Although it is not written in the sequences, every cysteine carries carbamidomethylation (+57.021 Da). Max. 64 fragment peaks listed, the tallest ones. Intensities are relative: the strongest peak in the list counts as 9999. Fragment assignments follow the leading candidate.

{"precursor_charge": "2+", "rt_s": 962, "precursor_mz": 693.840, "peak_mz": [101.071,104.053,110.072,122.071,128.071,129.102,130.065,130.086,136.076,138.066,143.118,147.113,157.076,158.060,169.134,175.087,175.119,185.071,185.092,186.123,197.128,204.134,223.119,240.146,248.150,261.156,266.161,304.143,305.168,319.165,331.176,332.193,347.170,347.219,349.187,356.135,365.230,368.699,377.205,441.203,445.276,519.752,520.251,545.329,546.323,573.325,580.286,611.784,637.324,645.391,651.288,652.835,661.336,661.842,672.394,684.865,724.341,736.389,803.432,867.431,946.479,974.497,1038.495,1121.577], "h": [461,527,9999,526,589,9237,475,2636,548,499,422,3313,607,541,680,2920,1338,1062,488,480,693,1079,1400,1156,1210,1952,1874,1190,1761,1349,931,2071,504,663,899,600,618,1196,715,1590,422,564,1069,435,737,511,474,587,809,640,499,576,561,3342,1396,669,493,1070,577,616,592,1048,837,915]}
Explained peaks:
ion	m/z
y1	147.113
y2	349.187
y4	520.251
y5	651.288
y8	946.479
b2	304.143
b3	441.203
b5	637.324
b5(2+)	319.165
b6	736.389
b6(2+)	368.699
b7	867.431
b9	1038.495
b9(2+)	519.752
y1-H2O	129.102
y1-NH3	130.086
y2-H2O	331.176
b2-CH4SO	240.146
b3-CH4SO	377.205
b5-CH4SO	573.325
b6-CH4SO	672.394
b7-CH4SO	803.432
b9-CH4SO	974.497
b10-H2O(2+)	611.784
precursor-CH4SO(2+)	661.842
imm M	104.053
imm H	110.072
Peptide candidates:
- M(+15.99)RHPVVMGNW(+15.99)K 98%
Elemental formula: C60H95N19O15S2
Theoretical neutral mass: 1385.6696 Da
Matched intensity: 60%
From protein: Triosephosphate isomerase (tpiA, B6EPI8)
Taxon: Aliivibrio salmonicida

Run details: The sample was prepared from Aliivibrio salmonicida LFI1238. The sample: strain: LFI1238; medium: minimal medium with 1% beta-chitin as sole carbon source; time: mid-exponential phase. The digesting enzyme was trypsin. The peptide ions were fragmented by HCD; the mass spectrometer was Q Exactive.